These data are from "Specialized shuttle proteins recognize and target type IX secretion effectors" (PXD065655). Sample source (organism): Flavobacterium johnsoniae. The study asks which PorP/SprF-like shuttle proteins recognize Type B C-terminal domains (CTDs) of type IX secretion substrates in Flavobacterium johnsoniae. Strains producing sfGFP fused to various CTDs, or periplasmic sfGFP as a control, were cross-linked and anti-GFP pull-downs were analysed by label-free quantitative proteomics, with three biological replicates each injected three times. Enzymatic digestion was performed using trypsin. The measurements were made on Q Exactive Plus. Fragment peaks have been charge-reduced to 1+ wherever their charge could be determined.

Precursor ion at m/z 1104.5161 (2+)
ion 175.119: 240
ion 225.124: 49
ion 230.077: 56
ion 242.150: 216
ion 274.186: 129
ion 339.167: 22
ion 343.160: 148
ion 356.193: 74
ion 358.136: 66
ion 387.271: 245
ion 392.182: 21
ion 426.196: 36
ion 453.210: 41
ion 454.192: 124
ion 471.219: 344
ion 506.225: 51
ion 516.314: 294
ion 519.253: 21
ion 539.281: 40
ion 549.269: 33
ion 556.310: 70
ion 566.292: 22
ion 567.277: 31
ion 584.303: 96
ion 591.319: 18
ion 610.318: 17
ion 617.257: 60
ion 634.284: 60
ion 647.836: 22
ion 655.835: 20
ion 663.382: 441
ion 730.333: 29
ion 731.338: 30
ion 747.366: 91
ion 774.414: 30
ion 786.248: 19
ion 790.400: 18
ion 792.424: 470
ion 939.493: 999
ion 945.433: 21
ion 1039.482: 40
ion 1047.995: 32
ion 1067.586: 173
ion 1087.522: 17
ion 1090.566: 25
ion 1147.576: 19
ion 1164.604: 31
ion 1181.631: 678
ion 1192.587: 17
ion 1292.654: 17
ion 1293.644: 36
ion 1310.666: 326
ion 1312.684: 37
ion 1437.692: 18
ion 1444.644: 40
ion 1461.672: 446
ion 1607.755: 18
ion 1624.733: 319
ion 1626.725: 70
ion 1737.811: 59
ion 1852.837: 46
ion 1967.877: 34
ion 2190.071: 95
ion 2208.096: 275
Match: IQNDIYC(triox)ENKFEFELVR
Est. probability: 0.90
Chemical formula: C97H146N24O33S | Theoretical neutral mass: 2207.0205 Da | Cleavages seen: 15 of 16 | Source protein: PKD domain containing protein (Fjoh_1123, A5FKW5) | Protein positions: 924-940 | Observed mass: 2207.018 Da
Peak identities: y1 (175.119), b2-NH3 (225.124), int ND (230.077), b2 (242.150), y2 (274.186), b3-NH3 (339.167), int NDI (343.160), b3 (356.193), int QND (358.136), y3 (387.271), int DIY (392.182), b4-H2O (453.210), b4-NH3 (454.192), b4 (471.219), int NDIY (506.225), y4 (516.314), int ENKF (519.253), a5 (556.310), b5-H2O (566.292), b5-NH3 (567.277), b5 (584.303), y9++ (591.319), y10++ (655.835), y5 (663.382), b6-NH3 (730.333), y11++ (731.338), b6 (747.366), y6-H2O (774.414), y6 (792.424), y7 (939.493), y8 (1067.586), y9-NH3 (1164.604), y9 (1181.631), y10-H2O (1292.654), y10-NH3 (1293.644), y10 (1310.666), y11-NH3 (1444.644), y11 (1461.672), y12 (1624.733), y13 (1737.811), y14 (1852.837)